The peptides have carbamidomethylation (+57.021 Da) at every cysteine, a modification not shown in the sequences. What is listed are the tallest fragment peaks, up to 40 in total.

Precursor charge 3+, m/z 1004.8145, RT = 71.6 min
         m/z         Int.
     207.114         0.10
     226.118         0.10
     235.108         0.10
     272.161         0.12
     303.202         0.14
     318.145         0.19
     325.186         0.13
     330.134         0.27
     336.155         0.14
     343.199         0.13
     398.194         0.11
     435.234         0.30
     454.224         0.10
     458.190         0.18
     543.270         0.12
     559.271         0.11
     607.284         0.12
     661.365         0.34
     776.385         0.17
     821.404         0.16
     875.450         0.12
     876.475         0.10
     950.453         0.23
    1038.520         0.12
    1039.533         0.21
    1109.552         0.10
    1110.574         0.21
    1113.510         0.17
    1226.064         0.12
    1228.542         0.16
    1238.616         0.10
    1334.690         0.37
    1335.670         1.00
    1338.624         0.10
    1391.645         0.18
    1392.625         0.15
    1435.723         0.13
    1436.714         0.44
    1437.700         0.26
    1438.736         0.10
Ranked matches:
1) YATVKPIRDEDGYIYDYETIGDYPR, good
Elemental formula: C137H198N32O45
Monoisotopic mass: 3011.4189 Da
Precursor mass error: +0.9 ppm
Explained intensity: 24%
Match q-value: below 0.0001
Protein: Formate acetyltransferase (pflB, A0A0H2ZQE4)
Assignments: 207.114: a(2), 235.108: b(2), 272.161: internal-ATV, 318.145: b(3)-H2O, 336.155: b(3), 435.234: y(3), 607.284: y(5), 821.404: y(7), 950.453: y(8), 1113.510: y(9), 1228.542: y(10)
Looks chimeric with: AEEAGITPQAYVDGMAVGVK (2+), giving 303.202: y(3), 458.190: b(5), 661.365: y(7), 1038.520: y(10), 1435.723: y(14)

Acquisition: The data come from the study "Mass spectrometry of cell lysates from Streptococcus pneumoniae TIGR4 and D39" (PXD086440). Species in the dataset: Streptococcus pneumoniae TIGR4 and Streptococcus pneumoniae D39. Recorded for this sample: strain: TIGR4; genotype: wild type; material: cell lysate; extract: size-exclusion fractions 4-5, >10 kDa, SDS-PAGE band. The protease here was trypsin. Acquisition instrument: Q Exactive HF.